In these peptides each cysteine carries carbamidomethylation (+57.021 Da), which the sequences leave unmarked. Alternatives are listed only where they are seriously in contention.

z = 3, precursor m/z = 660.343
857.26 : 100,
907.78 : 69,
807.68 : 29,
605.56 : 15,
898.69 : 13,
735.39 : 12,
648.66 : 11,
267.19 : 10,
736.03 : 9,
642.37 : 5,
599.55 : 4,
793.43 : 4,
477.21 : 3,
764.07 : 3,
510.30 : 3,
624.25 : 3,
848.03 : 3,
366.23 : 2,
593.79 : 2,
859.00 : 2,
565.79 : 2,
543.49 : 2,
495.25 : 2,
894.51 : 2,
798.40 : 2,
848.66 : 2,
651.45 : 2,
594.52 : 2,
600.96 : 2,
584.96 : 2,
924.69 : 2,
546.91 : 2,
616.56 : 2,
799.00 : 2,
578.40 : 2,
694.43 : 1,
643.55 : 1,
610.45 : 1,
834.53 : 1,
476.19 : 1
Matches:
1. KPEPELVYEDLRGSVTF (near certain)
Chemical formula: C90H139N21O29
Calculated monoisotopic mass: 1978.0048 Da
Bonds covered: 7 of 16
Protein match: Polymeric immunoglobulin receptor (PIGR, P01833)
Protein positions: 239-255
Species: Homo sapiens
Fragment matches: {"267.19": "y2", "366.23": "y3", "510.30": "y5", "894.51": "y8", "593.79": "y10^2", "793.43": "b7", "735.39": "b12^2", "764.07": "b13^2", "807.68": "b14^2", "857.26": "b15^2", "907.78": "b16^2", "605.56": "b16^3", "848.03": "b15-18^2", "898.69": "b16-18^2", "648.66": "b11-18^2 or b11-17^2"}

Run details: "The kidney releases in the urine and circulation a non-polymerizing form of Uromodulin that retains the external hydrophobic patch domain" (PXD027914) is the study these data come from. Sample source (organism): Homo sapiens. The sample: method: Orbitrap Fusion Lumos, chymotrypsin digest, CID. Digestion protease: chymotrypsin. Ion dissociation was performed by CID. Fragment m/z values are accurate only to about 0.5.